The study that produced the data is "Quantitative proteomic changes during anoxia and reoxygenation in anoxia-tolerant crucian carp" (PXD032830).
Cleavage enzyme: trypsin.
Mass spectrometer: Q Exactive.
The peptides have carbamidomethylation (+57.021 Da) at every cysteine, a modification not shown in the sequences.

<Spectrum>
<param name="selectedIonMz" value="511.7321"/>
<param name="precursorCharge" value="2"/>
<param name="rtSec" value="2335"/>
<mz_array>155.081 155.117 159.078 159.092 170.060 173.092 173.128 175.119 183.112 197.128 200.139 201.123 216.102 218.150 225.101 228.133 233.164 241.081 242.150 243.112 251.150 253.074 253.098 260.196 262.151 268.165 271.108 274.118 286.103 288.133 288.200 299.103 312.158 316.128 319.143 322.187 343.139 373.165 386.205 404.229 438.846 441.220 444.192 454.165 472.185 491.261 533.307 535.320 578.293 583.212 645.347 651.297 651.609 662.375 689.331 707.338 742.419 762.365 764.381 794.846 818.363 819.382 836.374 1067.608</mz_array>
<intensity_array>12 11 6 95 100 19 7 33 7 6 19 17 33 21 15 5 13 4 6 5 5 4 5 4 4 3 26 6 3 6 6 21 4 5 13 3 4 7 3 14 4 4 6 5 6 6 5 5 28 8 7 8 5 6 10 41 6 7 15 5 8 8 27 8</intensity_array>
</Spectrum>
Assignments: y2 +AK (218.15) | y3 +W (404.23) | y4 +S (491.26) | y5 +S (578.29) | y6 +E (707.34) | y7 +E (836.37) | b2 +WE (316.13) | y2-H2O (200.14) | y2-NH3 (201.12) | y6-H2O (689.33) | y7-H2O (818.36) | a2 (288.13) | W immonium (159.09)
Peptide call: WEESSWAK
Match probability: 0.99
Chemical formula: C47H63N11O15; Calculated monoisotopic mass: 1021.4505 Da; Precursor mass error: -0.8 ppm; Backbone bonds with an ion: 6 of 7; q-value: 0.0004; Neutral mass: 1021.450 Da